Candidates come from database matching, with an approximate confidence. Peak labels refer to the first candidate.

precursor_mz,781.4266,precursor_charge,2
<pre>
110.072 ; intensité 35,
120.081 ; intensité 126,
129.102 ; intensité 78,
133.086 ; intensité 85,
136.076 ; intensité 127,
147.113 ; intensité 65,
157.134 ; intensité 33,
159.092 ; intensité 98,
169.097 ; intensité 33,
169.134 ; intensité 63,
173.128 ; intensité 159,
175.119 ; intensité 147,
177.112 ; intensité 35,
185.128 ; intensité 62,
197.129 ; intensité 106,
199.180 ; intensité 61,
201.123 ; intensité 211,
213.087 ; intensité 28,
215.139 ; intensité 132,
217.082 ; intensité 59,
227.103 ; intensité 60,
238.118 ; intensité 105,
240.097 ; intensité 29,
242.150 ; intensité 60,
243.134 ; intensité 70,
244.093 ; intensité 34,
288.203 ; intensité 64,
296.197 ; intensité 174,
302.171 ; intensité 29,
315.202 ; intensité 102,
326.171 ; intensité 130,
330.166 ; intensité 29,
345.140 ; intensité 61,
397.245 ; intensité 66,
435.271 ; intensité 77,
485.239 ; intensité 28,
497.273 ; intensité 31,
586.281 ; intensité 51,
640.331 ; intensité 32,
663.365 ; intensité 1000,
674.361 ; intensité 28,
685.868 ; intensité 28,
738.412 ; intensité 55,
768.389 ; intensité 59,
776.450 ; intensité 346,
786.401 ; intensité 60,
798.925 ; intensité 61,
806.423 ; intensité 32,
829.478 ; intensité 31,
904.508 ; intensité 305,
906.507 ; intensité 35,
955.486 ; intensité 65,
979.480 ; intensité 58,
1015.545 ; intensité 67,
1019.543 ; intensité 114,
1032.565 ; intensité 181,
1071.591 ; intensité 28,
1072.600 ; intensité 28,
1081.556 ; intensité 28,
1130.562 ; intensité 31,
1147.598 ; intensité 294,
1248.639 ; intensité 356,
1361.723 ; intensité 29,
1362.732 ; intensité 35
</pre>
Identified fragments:
  120.08 imm F
  173.13 a(2)+
  175.12 y(1)+
  197.13 IT-H2O internal
  201.12 b(2)+
  215.14 IT internal
  217.08 TD internal
  242.15 QL internal
  244.09 DQ internal
  288.20 y(2)+
  296.20 b(3)-H2O+
  302.17 SIT internal
  330.17 ITD internal
  345.14 TDQ internal
  397.25 b(4)-H2O+
  435.27 y(3)+
  485.24 DQQL internal
  640.33 b(6)-H2O+
  663.37 y(5)+
  768.39 b(7)-H2O+
  776.45 y(6)+
  786.40 b(7)+
  904.51 y(7)+
  1015.55 y(8)-NH3+
  1032.57 y(8)+
  1130.56 y(9)-NH3+
  1147.60 y(9)+
  1248.64 y(10)+
  1361.72 y(11)+
  1362.73 y(11)+ M+1
Candidate: LSITDQQLPMFIR
P(correct): 99%
Next best: none close
Modified residues: none; Bonds covered: 10 of 12; From protein: Intermembrane lipid transfer protein VPS13B (VPS13B, Q7Z7G8); Location: 264-276; Observed mass: 1560.839 Da

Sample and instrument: Organism of origin: Homo sapiens. Conditions of this sample: strain: A549; material: cells; treatment: TNF-alpha; extract: FLAG-TNF receptor complex pull-down, in-gel digestion; method: SILAC labelling; fraction: 1. Proteolysis: trypsin. Tandem mass spectra were obtained by HCD.